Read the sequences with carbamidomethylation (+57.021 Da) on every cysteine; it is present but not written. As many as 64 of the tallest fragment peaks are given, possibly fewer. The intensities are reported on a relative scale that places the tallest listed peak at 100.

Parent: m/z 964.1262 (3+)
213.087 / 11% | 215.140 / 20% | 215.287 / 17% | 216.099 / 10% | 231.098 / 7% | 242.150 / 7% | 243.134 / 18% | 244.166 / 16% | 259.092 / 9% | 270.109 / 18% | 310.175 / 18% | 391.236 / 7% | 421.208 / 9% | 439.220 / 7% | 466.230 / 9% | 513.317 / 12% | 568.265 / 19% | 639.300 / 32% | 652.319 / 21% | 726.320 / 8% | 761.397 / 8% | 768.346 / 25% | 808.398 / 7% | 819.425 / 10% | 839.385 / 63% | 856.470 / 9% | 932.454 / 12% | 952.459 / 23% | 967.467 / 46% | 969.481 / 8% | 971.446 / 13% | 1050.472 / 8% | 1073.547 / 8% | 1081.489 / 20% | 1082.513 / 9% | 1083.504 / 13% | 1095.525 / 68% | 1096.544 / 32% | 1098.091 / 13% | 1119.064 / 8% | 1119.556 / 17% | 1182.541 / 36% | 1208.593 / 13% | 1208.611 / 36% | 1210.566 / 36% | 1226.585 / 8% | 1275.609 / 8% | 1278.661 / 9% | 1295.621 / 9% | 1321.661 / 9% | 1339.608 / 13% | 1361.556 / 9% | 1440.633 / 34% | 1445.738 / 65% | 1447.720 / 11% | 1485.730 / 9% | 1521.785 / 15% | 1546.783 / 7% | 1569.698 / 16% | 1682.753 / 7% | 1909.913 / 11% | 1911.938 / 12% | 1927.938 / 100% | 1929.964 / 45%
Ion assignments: {"310.175": "y2", "439.220": "y3", "568.265": "y4", "639.300": "y5", "768.346": "y6", "839.385": "y7", "952.459": "y8", "1081.489": "y9", "1210.566": "y10", "1339.608": "y11", "1440.633": "y12", "1569.698": "y13", "1682.753": "y14", "726.320": "b7", "967.467": "b9", "1095.525": "b10", "1208.611": "b11", "1226.585": "b22^2", "421.208": "y3-H2O", "213.087": "int. ET-H2O", "215.140": "int. LE-CO", "231.098": "int. ET", "242.150": "int. LQ", "243.134": "int. LE", "259.092": "int. EE"}
Possible sequences:
  LAM[Oxidation]AHADLQQLLETEEELAEAEEYK - 0.99
Precursor mass error: -0.8 ppm; Residues whose order the peaks leave open: L1-D7, L8-Q9, Y24-K25

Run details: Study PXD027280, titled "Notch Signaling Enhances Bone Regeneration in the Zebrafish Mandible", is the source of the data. The sample under study is from Danio rerio. Recorded for this sample: material: regenerating mandible tissue. Proteins were digested with trypsin. Instrument for these spectra: Q Exactive HF. Multiply charged fragments may be listed at their singly charged m/z, since the data were charge-deconvoluted.